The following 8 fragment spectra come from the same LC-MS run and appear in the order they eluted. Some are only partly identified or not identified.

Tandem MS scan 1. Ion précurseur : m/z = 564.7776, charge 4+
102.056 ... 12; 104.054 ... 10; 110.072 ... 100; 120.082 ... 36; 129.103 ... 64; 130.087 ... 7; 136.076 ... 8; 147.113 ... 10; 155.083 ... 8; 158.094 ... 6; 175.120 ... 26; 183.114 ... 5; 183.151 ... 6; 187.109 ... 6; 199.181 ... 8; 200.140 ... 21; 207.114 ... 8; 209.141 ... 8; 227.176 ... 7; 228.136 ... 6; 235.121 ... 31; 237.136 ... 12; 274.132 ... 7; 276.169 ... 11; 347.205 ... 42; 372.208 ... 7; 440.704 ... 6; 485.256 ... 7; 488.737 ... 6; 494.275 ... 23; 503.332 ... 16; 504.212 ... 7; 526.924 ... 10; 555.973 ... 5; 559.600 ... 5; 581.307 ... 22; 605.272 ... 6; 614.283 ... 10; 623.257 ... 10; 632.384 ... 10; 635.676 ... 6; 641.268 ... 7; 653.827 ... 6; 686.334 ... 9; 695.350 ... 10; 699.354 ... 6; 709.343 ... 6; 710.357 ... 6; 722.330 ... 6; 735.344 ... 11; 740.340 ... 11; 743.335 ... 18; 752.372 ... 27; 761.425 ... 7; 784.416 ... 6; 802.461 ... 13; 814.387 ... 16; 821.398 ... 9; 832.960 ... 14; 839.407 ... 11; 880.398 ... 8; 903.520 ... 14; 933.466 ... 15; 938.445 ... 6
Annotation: 110.072 = imm. H; 120.082 = imm. F; 155.083 = int. PG; 158.094 = y1-NH3; 175.120 = y1; 209.141 = int. VH-CO; 235.121 = b2; 237.136 = int. VH; 274.132 = b3-H2O; 276.169 = y2; 347.205 = y3; 488.737 = b9²⁺; 494.275 = y4; 504.212 = int. PGSFD; 581.307 = y5; 623.257 = b6-H2O; 641.268 = b6; 695.350 = y6; 709.343 = y13²⁺; 722.330 = b7-H2O; 735.344 = y7-NH3; 740.340 = b7; 752.372 = y7; 821.398 = b8-H2O; 839.407 = b8; 938.445 = y9
Call: HPGSFDVVHVKDAN(+0.98)GNSFATR
Probability: 99%
Other candidates: none close
Calculated monoisotopic mass: 2255.0719 Da

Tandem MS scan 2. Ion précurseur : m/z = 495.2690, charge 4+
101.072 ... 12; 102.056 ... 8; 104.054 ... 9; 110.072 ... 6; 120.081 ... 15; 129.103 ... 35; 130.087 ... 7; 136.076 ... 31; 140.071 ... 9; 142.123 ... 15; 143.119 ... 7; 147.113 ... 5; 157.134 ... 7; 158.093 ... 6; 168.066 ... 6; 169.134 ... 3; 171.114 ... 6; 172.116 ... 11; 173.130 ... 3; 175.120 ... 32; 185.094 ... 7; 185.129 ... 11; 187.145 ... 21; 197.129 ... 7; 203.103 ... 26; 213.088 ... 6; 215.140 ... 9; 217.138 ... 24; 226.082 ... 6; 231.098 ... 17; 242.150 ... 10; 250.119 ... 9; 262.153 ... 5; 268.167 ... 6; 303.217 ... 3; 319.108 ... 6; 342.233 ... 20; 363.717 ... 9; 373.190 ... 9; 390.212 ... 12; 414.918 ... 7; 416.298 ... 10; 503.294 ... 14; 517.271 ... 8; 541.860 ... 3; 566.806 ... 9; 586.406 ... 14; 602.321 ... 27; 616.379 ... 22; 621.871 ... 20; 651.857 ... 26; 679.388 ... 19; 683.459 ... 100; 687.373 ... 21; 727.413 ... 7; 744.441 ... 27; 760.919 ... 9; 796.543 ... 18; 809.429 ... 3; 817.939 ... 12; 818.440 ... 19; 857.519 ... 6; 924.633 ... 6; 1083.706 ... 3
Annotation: 102.056 = imm. E; 136.076 = imm. Y; 143.119 = int. GL-CO; 158.093 = y1-NH3; 171.114 = int. GL; 175.120 = y1; 187.145 = a2; 197.129 = b2-H2O; 203.103 = int. TE-CO; 213.088 = int. TE-H2O; 215.140 = b2; 231.098 = int. TE; 268.167 = int. LPG; 303.217 = y2; 319.108 = int. C(+57.02)GT; 342.233 = y6²⁺; 414.918 = y11³⁺; 416.298 = y3; 541.860 = y10²⁺; 586.406 = y5; 621.871 = y11²⁺; 679.388 = y12²⁺; 683.459 = y6; 760.919 = y13²⁺; 796.543 = y7; 809.429 = y14-NH3²⁺; 817.939 = y14²⁺; 818.440 = y14²⁺ iso1; 924.633 = y8
Call: ITENYDC(+57.02)GTKLPGLLKR
Probability: 99%
Other candidates: none close
Calculated monoisotopic mass: 1977.0353 Da

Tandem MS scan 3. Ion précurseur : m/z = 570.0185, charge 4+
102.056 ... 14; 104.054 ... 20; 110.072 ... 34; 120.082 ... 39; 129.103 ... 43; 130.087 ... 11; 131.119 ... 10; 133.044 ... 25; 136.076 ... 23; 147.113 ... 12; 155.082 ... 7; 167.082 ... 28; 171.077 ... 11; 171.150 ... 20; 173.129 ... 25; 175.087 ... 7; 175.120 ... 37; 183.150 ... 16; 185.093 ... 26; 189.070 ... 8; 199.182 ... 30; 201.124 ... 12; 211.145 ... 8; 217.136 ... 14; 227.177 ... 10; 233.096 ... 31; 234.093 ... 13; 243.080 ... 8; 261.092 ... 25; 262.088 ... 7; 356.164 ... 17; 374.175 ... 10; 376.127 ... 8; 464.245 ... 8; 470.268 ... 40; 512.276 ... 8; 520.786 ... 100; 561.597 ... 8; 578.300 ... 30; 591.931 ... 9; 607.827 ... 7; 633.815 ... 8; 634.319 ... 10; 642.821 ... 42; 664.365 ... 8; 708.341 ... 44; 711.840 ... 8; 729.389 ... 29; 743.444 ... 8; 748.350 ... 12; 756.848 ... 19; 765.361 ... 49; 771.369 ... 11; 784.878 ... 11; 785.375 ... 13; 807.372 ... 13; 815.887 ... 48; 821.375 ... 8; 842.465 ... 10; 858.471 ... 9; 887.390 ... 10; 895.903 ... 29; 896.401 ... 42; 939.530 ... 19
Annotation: 102.056 = a1; 104.054 = imm. M; 110.072 = imm. H; 133.044 = imm. C(cam); 175.120 = y1; 199.182 = int. LI-CO; 227.177 = int. LI; 233.096 = a2; 234.093 = int. C(+57.02)T-CO; 243.080 = b2-H2O; 261.092 = b2; 262.088 = int. C(+57.02)T; 356.164 = b3-H2O; 374.175 = b3; 376.127 = int. C(+57.02)TN; 464.245 = y7²⁺; 512.276 = y8-NH3²⁺; 520.786 = y8²⁺; 578.300 = y9²⁺; 633.815 = y10-H2O²⁺; 634.319 = y10-H2O²⁺ iso1; 642.821 = y10²⁺; 708.341 = y11²⁺; 756.848 = y12-NH3²⁺; 765.361 = y12²⁺; 771.369 = y6; 807.372 = y13-NH3²⁺; 815.887 = y13²⁺; 887.390 = y14-NH3²⁺; 895.903 = y14²⁺; 896.401 = y14²⁺ iso1
Call: EMLIC(+57.02)TNMEDLREQTHTR
Probability: 99%
Other candidates: none close
Calculated monoisotopic mass: 2276.0348 Da

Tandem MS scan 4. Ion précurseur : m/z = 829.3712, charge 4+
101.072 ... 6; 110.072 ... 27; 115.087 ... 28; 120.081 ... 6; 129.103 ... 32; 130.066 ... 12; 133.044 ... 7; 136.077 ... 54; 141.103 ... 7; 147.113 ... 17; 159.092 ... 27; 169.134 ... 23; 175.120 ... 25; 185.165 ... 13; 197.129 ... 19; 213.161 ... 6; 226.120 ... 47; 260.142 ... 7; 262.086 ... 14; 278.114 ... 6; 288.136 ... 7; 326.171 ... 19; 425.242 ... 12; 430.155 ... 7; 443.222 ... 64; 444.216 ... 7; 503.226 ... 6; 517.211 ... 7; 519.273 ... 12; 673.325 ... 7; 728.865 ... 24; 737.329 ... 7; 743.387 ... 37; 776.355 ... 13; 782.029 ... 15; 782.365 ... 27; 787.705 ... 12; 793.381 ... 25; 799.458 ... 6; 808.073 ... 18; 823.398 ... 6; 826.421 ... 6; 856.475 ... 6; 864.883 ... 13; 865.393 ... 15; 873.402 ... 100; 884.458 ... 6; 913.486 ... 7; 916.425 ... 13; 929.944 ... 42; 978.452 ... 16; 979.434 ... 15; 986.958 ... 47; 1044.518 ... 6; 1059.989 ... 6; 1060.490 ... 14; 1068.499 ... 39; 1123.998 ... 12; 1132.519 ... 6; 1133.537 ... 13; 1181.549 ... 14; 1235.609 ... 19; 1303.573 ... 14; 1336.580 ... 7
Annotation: 101.072 = imm. Q; 110.072 = imm. H; 133.044 = imm. C(cam); 136.077 = imm. Y; 159.092 = imm. W; 175.120 = y1; 226.120 = int. PQ; 260.142 = a2; 262.086 = int. TC(+57.02); 278.114 = int. YN; 288.136 = b2; 430.155 = b3-H2O; 443.222 = y3; 503.226 = int. PQYN; 517.211 = int. NIC(+57.02)E; 728.865 = y11²⁺; 787.705 = y18³⁺; 793.381 = y12²⁺; 864.883 = y13-NH3²⁺; 873.402 = y13²⁺; 929.944 = y14²⁺; 978.452 = y15-NH3²⁺; 986.958 = y15²⁺; 1059.989 = y16-NH3²⁺; 1060.490 = y16-NH3²⁺ iso1; 1068.499 = y16²⁺; 1132.519 = y17²⁺
Call: WTC(+57.02)TSSGSSPQYNIC(+57.02)EQMIQIREDHMR
Probability: 90%
Other candidates: none close
Calculated monoisotopic mass: 3313.4373 Da

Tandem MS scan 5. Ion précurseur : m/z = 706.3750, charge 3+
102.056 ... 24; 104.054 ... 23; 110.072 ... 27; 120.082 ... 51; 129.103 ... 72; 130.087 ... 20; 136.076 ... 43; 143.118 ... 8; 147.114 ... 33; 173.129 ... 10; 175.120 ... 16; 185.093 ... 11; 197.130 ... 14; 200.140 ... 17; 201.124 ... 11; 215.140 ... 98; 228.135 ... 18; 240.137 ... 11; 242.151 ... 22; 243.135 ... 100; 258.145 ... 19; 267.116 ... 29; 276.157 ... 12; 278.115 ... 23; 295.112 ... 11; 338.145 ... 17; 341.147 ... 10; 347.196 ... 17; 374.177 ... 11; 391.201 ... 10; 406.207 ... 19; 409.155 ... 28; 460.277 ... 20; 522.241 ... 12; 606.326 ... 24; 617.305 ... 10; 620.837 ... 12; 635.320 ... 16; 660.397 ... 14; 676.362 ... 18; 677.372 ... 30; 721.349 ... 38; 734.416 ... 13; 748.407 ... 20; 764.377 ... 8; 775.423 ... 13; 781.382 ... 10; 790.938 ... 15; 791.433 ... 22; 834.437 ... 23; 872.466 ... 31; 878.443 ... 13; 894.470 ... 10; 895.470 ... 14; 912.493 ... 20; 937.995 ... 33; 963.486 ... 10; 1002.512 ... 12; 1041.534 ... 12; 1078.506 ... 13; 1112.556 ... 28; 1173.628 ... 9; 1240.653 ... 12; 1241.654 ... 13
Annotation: 102.056 = imm. E; 104.054 = imm. M; 110.072 = imm. H; 129.103 = y1-H2O; 130.087 = y1-NH3; 136.076 = imm. Y; 147.114 = y1; 173.129 = int. SI-CO; 200.140 = int. KA; 201.124 = int. SI; 215.140 = a2; 228.135 = int. NI; 243.135 = b2; 258.145 = y2-H2O; 267.116 = int. MY-CO; 276.157 = y2; 278.115 = int. YN; 295.112 = int. MY; 338.145 = int. AEH; 347.196 = y3; 374.177 = b3; 391.201 = int. YNI; 409.155 = int. MYN; 460.277 = y4; 522.241 = int. MYNI; 620.837 = y11²⁺; 660.397 = y6; 677.372 = y12²⁺; 764.377 = b6; 775.423 = y7; 790.938 = y14²⁺; 791.433 = y14²⁺ iso1; 872.466 = y15²⁺; 894.470 = y8-H2O; 895.470 = y8-NH3; 912.493 = y8; 937.995 = y16²⁺; 1002.512 = y17²⁺; 1041.534 = y9; 1112.556 = y10; 1240.653 = y11; 1241.654 = y11 iso1
Call: LEMYNILKAEHDSILAEK
Probability: 99%
Other candidates: none close
Calculated monoisotopic mass: 2116.0874 Da

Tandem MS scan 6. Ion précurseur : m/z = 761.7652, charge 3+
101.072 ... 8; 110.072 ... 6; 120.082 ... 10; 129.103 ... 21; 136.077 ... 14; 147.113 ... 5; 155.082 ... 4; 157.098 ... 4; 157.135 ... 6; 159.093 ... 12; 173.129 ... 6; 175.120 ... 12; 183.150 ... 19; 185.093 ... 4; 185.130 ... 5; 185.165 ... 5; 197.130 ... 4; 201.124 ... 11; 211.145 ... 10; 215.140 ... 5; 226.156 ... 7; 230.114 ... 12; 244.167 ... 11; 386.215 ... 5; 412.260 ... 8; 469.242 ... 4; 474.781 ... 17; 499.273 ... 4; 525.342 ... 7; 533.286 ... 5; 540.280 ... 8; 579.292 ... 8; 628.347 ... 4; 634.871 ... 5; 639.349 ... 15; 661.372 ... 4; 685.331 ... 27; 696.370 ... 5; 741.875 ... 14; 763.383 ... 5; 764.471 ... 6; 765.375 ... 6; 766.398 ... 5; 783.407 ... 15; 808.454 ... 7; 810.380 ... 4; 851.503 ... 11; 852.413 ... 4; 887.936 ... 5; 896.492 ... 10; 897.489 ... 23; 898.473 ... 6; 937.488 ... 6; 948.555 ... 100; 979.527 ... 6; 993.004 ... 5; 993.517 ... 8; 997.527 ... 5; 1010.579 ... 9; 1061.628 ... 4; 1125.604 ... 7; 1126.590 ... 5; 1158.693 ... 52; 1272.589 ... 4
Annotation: 101.072 = imm. Q; 129.103 = int. VG-CO; 136.077 = imm. Y; 155.082 = b2; 157.098 = int. VG; 173.129 = int. SI-CO; 175.120 = y1; 183.150 = int. PL-CO; 185.093 = int. PS; 197.130 = int. IT-H2O; 201.124 = int. SI; 211.145 = int. PL; 215.140 = int. IT; 226.156 = int. PK; 230.114 = int. TQ; 469.242 = b5; 474.781 = y8²⁺; 499.273 = b11²⁺; 540.280 = b6; 634.871 = y11-H2O²⁺; 639.349 = b7; 696.370 = b8; 764.471 = y6; 783.407 = b9; 851.503 = y7; 896.492 = b10; 948.555 = y8; 979.527 = b11-H2O; 997.527 = b11; 1125.604 = b12; 1158.693 = y10
Call: GPKGEAVGSITQPLPSSYLIIR
Probability: 99%
Other candidates: none close
Calculated monoisotopic mass: 2282.2634 Da

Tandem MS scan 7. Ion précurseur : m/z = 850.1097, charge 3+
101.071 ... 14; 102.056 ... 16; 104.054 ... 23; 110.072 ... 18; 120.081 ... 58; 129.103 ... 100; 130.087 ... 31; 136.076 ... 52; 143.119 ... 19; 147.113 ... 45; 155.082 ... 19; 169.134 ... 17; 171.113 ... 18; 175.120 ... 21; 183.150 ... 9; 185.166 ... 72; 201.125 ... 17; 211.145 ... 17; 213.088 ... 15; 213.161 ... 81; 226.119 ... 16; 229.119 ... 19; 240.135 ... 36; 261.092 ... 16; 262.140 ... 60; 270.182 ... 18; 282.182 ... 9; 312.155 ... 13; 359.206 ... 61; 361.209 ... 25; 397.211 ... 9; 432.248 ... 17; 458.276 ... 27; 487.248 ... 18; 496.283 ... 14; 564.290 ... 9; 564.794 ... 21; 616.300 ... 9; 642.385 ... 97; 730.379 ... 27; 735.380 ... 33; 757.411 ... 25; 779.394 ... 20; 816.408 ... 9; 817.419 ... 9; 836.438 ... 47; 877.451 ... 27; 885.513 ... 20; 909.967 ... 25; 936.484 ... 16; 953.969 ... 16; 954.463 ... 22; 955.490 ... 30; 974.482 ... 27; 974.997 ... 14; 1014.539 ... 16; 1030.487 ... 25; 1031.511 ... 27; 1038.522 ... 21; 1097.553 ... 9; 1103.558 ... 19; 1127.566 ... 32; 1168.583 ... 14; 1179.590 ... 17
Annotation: 102.056 = imm. E; 104.054 = imm. M; 120.081 = imm. F; 129.103 = y1-H2O; 130.087 = y1-NH3; 143.119 = int. AV-CO; 147.113 = y1; 155.082 = int. PG; 171.113 = int. AV; 183.150 = int. PL-CO; 185.166 = a2; 211.145 = int. PL; 213.088 = int. DP; 213.161 = b2; 261.092 = int. ME; 262.140 = y2; 282.182 = int. PLA; 361.209 = y3; 397.211 = int. DPLA; 432.248 = y4; 564.794 = y10²⁺; 642.385 = y6; 730.379 = b6; 757.411 = y7; 779.394 = y14-NH3²⁺; 836.438 = y15²⁺; 877.451 = b7; 885.513 = y8; 909.967 = y16²⁺; 953.969 = b16²⁺; 954.463 = b16²⁺ iso1; 974.482 = y17²⁺; 1014.539 = y9; 1031.511 = b9; 1038.522 = y18²⁺; 1168.583 = y20²⁺
Call: VLMEKEFPGFLENQ(+0.98)KDPLAVDK
Probability: 80%
Other candidates: VLMEKEFPGFLEN(+0.98)QKDPLAVDK [20%]
These differ only in where the modification sits.

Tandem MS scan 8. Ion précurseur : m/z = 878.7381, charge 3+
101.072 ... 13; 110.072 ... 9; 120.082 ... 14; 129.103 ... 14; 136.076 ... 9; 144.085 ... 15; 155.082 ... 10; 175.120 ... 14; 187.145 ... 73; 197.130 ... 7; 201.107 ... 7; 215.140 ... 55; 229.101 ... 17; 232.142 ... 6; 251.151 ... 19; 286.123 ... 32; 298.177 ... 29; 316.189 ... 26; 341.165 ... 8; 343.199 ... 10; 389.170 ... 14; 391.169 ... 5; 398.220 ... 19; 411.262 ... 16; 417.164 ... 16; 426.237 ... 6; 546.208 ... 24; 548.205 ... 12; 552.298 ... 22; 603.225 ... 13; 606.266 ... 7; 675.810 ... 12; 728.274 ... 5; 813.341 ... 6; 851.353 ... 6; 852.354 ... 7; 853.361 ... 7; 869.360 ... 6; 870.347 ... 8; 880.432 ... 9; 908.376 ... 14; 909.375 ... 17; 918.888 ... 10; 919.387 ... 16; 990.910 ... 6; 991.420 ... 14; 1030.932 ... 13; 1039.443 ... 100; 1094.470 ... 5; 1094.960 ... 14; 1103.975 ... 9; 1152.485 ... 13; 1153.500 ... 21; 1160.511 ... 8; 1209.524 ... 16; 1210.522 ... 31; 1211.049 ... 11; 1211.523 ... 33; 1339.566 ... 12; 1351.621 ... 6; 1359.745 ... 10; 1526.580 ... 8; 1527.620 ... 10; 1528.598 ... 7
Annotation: 101.072 = imm. Q; 120.082 = imm. F; 136.076 = imm. Y; 155.082 = int. PG; 175.120 = y1; 187.145 = a2; 197.130 = b2-H2O; 215.140 = b2; 298.177 = b3-H2O; 316.189 = b3; 343.199 = int. TLQ; 411.262 = b4-H2O; 552.298 = y4; 675.810 = y10²⁺; 918.888 = y14²⁺; 919.387 = y14²⁺ iso1; 990.910 = y16²⁺; 991.420 = y16²⁺ iso1; 1030.932 = y17-NH3²⁺; 1039.443 = y17²⁺; 1094.470 = y18-H2O²⁺; 1094.960 = y18-NH3²⁺
Call: TITLQPGSPC(+57.02)NDFRGYC(+57.02)DVFMR
Probability: 90%
Other candidates: none close
Calculated monoisotopic mass: 2633.1825 Da

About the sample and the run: Species of origin: Homo sapiens. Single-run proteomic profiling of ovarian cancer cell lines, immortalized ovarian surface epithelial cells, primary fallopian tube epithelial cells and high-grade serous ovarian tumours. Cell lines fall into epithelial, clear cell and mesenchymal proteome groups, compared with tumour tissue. Conditions of this sample: material: cell line; strain: OVCA433. Peptides were produced with trypsin as the protease. Fragmentation was done with HCD.